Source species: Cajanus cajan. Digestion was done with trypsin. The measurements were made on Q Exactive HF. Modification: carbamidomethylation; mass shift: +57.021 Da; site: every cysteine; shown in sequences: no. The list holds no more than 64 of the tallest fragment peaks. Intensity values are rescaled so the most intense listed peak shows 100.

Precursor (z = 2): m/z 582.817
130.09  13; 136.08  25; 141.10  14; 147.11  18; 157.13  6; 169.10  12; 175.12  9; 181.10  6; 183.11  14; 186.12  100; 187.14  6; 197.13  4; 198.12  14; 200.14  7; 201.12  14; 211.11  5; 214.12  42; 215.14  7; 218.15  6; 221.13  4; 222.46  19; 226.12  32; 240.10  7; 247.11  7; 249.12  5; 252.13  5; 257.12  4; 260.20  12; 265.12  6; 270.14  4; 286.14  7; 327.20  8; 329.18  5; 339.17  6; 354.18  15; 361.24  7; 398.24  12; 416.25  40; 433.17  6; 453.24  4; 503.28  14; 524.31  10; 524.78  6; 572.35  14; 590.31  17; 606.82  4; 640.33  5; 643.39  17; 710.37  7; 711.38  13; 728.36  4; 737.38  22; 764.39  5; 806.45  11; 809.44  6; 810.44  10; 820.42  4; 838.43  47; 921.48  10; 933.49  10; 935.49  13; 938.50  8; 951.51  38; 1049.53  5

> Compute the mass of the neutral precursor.
1163.619 Da, which is the difference m/z − 1.00728 multiplied by 2.

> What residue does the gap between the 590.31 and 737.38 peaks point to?
It works out to 147.07, which fits phenylalanine (F) (residue mass 147.07).

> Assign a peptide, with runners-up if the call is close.
NVITFSSPTAK
Confidence: 0.99

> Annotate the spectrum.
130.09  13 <y1-17>; 136.08  25 <?>; 141.10  14 <?>; 147.11  18 <y1>; 157.13  6 <?>; 169.10  12 <?>; 175.12  9 <?>; 181.10  6 <?>; 183.11  14 <?>; 186.12  100 <a2>; 187.14  6 <int. IT-28>; 197.13  4 <int. IT-18>; 198.12  14 <?>; 200.14  7 <y2-18>; 201.12  14 <y2-17>; 211.11  5 <?>; 214.12  42 <b2>; 215.14  7 <int. IT>; 218.15  6 <y2>; 221.13  4 <int. TF-28>; 222.46  19 <?>; 226.12  32 <?>; 240.10  7 <?>; 247.11  7 <?>; 249.12  5 <int. TF>; 252.13  5 <int. PTA-18>; 257.12  4 <?>; 260.20  12 <?>; 265.12  6 <?>; 270.14  4 <int. PTA>; 286.14  7 <int. SPT>; 327.20  8 <b3>; 329.18  5 <?>; 339.17  6 <?>; 354.18  15 <?>; 361.24  7 <?>; 398.24  12 <y4-18>; 416.25  40 <y4>; 433.17  6 <?>; 453.24  4 <?>; 503.28  14 <y5>; 524.31  10 <?>; 524.78  6 <?>; 572.35  14 <?>; 590.31  17 <y6>; 606.82  4 <?>; 640.33  5 <?>; 643.39  17 <?>; 710.37  7 <?>; 711.38  13 <?>; 728.36  4 <?>; 737.38  22 <y7>; 764.39  5 <?>; 806.45  11 <?>; 809.44  6 <?>; 810.44  10 <?>; 820.42  4 <y8-18>; 838.43  47 <y8>; 921.48  10 <?>; 933.49  10 <?>; 935.49  13 <?>; 938.50  8 <?>; 951.51  38 <y9>; 1049.53  5 <?>